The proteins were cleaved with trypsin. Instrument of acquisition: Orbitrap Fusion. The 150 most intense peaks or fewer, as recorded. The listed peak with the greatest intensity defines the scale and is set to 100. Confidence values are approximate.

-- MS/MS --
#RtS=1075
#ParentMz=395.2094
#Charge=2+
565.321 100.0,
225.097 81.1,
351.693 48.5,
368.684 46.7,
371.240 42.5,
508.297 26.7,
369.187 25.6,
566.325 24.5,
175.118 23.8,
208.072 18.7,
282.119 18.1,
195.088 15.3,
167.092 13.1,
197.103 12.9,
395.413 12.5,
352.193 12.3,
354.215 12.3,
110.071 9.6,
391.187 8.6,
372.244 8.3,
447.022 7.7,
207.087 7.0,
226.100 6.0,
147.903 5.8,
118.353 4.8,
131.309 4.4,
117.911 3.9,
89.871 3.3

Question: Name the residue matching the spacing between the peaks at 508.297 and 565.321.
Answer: Gap 57.024: glycine (G), residue mass 57.021.

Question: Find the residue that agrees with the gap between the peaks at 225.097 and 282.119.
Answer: For a gap of 57.022, the match is glycine (G), with residue mass 57.021.

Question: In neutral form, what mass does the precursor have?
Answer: 788.404 Da; that is (m/z − 1.00728) times 2.

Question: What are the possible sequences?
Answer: SHGHPVR - firm

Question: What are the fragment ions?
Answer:
- 175.12: y(1) +R
- 371.24: y(3) +PV
- 508.30: y(4) +H
- 565.32: y(5) +G
- 351.69: y(6)++ +H
- 225.10: b(2) +SH
- 282.12: b(3) +G
- 354.22: y(3)-NH3
- 207.09: b(2)-H2O
- 197.10: a(2)
- 167.09: internal-HG-CO
- 195.09: internal-HG
- 110.07: immonium H
- 226.10: b(2) iso1
- 352.19: y(6)++ iso1
- 372.24: y(3) iso1
- 566.33: y(5) iso1